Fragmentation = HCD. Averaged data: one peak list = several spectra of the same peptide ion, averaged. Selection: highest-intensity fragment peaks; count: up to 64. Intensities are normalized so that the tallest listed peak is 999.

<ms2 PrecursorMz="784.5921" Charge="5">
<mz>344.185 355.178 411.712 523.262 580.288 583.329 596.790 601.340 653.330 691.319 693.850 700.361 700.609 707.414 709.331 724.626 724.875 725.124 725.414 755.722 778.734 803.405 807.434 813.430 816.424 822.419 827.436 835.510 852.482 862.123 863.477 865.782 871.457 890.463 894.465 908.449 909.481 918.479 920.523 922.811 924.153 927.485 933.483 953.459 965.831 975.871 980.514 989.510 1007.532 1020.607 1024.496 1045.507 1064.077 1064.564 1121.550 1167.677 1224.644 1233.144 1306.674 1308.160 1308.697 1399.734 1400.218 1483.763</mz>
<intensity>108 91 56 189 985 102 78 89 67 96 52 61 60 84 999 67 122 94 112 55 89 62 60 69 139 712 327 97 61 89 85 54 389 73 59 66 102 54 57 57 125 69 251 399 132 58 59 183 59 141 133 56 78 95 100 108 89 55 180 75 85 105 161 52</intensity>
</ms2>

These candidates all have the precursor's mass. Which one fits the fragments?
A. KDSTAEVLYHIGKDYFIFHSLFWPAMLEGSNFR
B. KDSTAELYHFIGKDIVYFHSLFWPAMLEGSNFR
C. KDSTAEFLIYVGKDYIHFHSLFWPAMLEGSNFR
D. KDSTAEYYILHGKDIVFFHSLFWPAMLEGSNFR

Answer: B, KDSTAELYHFIGKDIVYFHSLFWPAMLEGSNFR.

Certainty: firm
Peaks accounted for: {"internal WPA": 355.178, "y7++": 411.712, "y4": 523.262, "y5": 580.288, "b10++": 596.790, "b11++": 653.330, "y6-H2O": 691.319, "y6": 709.331, "b19+++": 755.722, "b14++": 803.405, "y7": 822.419, "b22+++": 871.457, "b8": 908.449, "b16++": 909.481, "b23+++": 933.483, "y8": 953.459, "b24+++": 965.831, "b25+++": 989.510, "y9": 1024.496, "b9": 1045.507, "y10": 1121.550, "b21++": 1233.144, "b22++": 1306.674, "b25++": 1483.763}